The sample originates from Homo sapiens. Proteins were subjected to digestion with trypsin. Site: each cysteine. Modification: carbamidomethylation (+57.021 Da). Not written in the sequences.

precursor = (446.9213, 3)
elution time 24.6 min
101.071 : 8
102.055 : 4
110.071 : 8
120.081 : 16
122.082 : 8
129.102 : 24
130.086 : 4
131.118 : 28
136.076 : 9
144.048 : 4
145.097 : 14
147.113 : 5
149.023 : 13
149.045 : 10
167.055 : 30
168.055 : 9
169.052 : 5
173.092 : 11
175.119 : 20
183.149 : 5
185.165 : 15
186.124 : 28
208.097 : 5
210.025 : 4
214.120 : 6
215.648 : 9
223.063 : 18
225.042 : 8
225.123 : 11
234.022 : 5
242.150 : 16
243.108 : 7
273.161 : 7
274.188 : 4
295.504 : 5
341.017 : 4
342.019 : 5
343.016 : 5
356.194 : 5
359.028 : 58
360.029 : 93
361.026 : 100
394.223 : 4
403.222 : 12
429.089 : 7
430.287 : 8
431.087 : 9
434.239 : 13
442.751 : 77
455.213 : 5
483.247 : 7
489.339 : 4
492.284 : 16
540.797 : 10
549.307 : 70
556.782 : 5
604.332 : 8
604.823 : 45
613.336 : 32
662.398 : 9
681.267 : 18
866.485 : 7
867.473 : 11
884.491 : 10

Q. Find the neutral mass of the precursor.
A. Mass (neutral) 1337.742 Da, computed as (m/z − 1.00728) × 3.

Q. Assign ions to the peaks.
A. imm Q 101.071; imm E 102.055; y1 175.119; y3++ 215.648; b2-NH3 225.123; b2 242.150; y4++ 273.161; y2 274.188; b3 356.194; y6++ 394.223; y3 430.287; y7-NH3++ 434.239; y7++ 442.751; int PLED 455.213; y8++ 492.284; y9-NH3++ 540.797; y9++ 549.307; y10-H2O++ 604.332; y10-NH3++ 604.823; y10++ 613.336; y7-H2O 866.485; y7-NH3 867.473; y7 884.491

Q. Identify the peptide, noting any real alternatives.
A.
1. IQNVPLEDRVR (confident, 99%)

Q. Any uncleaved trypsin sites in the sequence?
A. The chain stayed uncut after R9, which makes 1.

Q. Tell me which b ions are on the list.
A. b2 and b3.